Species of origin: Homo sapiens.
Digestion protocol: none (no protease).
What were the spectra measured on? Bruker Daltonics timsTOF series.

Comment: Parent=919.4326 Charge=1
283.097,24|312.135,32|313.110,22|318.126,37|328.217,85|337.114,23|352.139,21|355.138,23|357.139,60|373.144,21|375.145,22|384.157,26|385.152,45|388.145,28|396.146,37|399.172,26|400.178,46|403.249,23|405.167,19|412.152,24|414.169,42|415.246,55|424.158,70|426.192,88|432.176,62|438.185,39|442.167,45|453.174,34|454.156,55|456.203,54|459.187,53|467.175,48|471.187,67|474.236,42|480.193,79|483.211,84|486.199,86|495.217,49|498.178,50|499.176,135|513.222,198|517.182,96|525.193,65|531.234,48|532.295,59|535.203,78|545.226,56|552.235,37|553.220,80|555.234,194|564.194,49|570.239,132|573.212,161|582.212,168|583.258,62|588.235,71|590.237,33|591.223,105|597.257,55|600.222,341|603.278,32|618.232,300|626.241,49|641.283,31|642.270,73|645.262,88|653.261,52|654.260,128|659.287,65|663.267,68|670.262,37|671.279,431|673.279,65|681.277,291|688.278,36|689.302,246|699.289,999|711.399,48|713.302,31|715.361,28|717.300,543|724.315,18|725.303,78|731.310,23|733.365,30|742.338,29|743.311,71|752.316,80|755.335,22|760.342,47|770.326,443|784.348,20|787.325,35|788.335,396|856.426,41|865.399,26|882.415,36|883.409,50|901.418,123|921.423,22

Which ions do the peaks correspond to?
int(SET) 318.126, int(GSET) 375.145, b5 388.145, y4 403.249, b6-H2O 499.176, b6 517.182, y5 532.295, a7 590.237, b7-H2O 600.222, b7 618.232, a8 689.302, b8-H2O 699.289, y8-H2O 715.361, b8 717.300, y8 733.365, a9 760.342, b9-H2O 770.326, b9 788.335, precursor-H2O 901.418

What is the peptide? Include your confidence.
  GEGGSETVAL (confidence 0.99)
Likely co-fragmented peptide: AESDTSPVL (1+), giving y3 328.217, y4 415.246, b6 591.223, b7 688.278